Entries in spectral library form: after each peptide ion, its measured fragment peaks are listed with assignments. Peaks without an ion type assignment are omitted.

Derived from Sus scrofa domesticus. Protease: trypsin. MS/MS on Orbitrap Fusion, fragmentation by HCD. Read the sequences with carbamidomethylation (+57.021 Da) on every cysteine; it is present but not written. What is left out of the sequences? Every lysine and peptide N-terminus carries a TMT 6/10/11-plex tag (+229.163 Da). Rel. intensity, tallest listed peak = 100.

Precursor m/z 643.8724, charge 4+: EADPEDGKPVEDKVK
230.170|79 [whole tag], 359.212|13 [b1], 376.275|28 [y1], 416.804|27 [y3^2]
430.249|8 [b2], 475.345|7 [y2], 545.276|100 [b3], 563.028|56 [y9^3]
636.900|28 [y7^2], 650.842|14 [b8^2], 676.735|68 [y12^3], 886.397|26 [b6]
Assignment confidence: 0.99